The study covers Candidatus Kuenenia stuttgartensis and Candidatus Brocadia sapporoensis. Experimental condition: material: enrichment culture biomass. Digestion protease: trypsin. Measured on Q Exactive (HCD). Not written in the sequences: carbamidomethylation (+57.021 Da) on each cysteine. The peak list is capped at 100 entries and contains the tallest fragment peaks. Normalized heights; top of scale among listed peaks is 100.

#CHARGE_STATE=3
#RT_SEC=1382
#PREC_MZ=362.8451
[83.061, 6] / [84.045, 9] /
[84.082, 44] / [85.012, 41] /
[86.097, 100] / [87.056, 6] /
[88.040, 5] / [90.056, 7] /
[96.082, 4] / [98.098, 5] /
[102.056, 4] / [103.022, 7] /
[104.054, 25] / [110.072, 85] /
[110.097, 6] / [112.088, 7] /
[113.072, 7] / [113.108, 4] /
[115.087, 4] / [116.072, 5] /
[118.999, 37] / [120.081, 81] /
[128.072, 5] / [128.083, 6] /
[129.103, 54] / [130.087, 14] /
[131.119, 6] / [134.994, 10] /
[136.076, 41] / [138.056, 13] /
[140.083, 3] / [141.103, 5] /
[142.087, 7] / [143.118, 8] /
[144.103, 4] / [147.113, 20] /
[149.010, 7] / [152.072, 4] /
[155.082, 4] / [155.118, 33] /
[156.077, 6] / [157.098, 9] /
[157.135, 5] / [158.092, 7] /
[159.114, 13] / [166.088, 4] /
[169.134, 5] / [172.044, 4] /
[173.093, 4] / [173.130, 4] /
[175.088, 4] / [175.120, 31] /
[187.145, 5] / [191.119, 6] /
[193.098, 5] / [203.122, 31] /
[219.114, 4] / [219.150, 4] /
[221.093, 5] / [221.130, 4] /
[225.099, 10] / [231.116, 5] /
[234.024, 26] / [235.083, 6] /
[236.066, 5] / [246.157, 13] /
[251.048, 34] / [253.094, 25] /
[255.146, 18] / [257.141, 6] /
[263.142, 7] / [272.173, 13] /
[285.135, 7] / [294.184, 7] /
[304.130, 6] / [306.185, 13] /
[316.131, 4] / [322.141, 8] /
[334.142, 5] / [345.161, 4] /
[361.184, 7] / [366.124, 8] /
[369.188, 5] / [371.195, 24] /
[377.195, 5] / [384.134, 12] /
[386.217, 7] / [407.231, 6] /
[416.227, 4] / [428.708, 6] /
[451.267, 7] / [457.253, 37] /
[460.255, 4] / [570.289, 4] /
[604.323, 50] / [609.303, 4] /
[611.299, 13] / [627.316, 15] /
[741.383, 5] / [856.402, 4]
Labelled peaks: 87.056 [Imm-N]; 88.040 [Imm-D]; 104.054 [Imm-M]; 110.072 [Imm-H]; 112.088 [Imm-R-NH3]; 120.081 [Imm-F]; 158.092 [y1-NH3]; 175.120 [y1]; 203.122 [a2]; 231.116 [b2]; 255.146 [y2-NH3]; 272.173 [y2]; 369.188 [y3-NH3]; 371.195 [y6++]; 384.134 [int. MDH]; 386.217 [y3]; 428.708 [y7++]; 457.253 [y4]; 604.323 [y5]; 741.383 [y6]; 856.402 [y7]
Candidate: VMDHFANPR
Match confidence: firm
Mods: none | Elemental formula: C47H71N15O13S | Mass error: +5.3 ppm | Bonds covered: 7 of 8 | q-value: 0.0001 | Order not fixed by the main ion series: V1-M2